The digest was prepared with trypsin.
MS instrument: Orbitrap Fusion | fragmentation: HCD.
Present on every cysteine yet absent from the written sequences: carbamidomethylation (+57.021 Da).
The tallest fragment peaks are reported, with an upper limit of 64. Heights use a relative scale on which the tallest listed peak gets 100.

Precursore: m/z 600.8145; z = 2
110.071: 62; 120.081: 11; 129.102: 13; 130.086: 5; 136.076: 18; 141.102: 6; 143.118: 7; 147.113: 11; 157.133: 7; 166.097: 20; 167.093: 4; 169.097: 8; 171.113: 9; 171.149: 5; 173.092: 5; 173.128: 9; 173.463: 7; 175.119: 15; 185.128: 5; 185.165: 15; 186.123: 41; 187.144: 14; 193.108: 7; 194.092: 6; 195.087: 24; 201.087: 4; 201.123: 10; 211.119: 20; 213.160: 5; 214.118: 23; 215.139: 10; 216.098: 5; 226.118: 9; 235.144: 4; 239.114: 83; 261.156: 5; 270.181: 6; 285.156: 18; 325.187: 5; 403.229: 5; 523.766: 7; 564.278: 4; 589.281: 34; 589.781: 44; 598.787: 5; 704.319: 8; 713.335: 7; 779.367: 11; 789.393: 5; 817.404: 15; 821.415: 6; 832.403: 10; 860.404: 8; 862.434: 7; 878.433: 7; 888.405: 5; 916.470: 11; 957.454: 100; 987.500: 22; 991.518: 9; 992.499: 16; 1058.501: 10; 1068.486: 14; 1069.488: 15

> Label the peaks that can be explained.
129.102 (y(1)-H2O) | 130.086 (y(1)-NH3) | 147.113 (y(1)) | 186.123 (a(2)) | 214.118 (b(2)) | 261.156 (y(2)) | 285.156 (b(3)) | 403.229 (y(4)) | 704.319 (y(7)) | 817.404 (y(8)) | 916.470 (y(9)) | 987.500 (y(10))

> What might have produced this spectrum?
NVAVLDADAANK
P(correct): 0.99

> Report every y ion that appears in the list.
y1, y2, y4, y7, y8, y9 and y10.

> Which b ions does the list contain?
b2 and b3.

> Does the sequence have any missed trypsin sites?
None.